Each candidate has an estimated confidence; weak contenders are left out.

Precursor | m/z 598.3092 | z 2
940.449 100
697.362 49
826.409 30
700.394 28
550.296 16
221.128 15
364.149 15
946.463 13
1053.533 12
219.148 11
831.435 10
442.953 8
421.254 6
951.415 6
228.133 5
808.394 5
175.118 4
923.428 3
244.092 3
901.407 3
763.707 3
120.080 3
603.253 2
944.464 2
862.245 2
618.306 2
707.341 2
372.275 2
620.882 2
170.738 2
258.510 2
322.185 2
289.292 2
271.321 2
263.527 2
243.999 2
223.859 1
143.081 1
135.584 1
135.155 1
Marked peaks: 175.118 y1 +R, 322.185 y2 +F, 421.254 y3 +V, 550.296 y4 +E, 697.362 y5 +F, 826.409 y6 +E, 940.449 y7 +N, 1053.533 y8 +I, 143.081 b2 +AA, 808.394 y6-H2O, 923.428 y7-NH3, 228.133 internal-IN, 244.092 internal-NE, 120.080 imm. F
Putative peptide: AAINEFEVFR
Estimated confidence: 0.99
Chemical formula: C55H82N14O16 | Mass error: +0.4 ppm | Intensity explained: 63% | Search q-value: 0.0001

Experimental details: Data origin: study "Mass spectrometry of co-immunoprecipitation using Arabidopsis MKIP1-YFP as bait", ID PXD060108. Taxonomy: Arabidopsis thaliana. Conditions of this sample: strain: Col-0; extract: anti-YFP co-immunoprecipitate. Digestion enzyme: trypsin. Acquisition instrument: Q Exactive. Where isotope peaks gave a fragment's charge, it was converted to its singly charged m/z.